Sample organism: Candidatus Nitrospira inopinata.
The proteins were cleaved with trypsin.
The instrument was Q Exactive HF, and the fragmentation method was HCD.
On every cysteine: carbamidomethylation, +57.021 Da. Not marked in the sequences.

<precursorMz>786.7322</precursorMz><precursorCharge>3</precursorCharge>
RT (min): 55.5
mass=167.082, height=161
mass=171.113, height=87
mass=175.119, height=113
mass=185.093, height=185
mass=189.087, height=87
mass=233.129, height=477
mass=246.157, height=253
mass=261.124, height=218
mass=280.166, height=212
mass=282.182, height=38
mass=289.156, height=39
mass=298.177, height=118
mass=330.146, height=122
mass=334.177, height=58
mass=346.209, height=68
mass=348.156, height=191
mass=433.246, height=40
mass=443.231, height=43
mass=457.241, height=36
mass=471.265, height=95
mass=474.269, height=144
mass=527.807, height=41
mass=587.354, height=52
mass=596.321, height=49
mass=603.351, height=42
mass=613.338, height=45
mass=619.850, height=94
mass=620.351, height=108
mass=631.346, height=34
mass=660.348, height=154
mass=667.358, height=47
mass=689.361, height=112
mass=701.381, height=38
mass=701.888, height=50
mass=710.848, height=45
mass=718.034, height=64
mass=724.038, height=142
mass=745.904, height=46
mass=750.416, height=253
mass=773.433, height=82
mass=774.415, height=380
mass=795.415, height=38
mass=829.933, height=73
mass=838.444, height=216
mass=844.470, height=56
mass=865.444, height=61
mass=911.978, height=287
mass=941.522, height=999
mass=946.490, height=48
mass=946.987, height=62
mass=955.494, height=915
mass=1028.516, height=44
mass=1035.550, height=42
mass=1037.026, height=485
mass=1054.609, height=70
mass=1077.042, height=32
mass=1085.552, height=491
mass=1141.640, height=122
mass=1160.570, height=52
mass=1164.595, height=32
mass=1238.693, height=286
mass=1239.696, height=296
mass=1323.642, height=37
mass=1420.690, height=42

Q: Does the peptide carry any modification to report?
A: Modifications to report: none.

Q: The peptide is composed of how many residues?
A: 21 residues.

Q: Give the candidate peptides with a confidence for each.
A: TSPYSFQGLGREGLDYLVEAR (99%)

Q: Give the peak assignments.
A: 167.082 (SP-H2O internal); 171.113 (GL internal); 175.119 (y1+); 185.093 (SP internal); 189.087 (b2+); 233.129 (PY-CO internal); 246.157 (y2+); 261.124 (PY internal); 330.146 (SPY-H2O internal); 348.156 (SPY internal); 457.241 (y4-NH3+); 474.269 (y4+); 587.354 (y5+); 689.361 (y12++); 724.038 (y19+++); 745.904 (y13++); 750.416 (y6+); 774.415 (y14++); 829.933 (y15-NH3++); 838.444 (y15++); 865.444 (y7+); 911.978 (y16++); 946.490 (y17-H2O++); 946.987 (y17-NH3++); 955.494 (y17++); 1028.516 (y18-NH3++); 1035.550 (y9+); 1037.026 (y18++); 1077.042 (y19-NH3++); 1085.552 (y19++); 1164.595 (y10+); 1323.642 (b12+)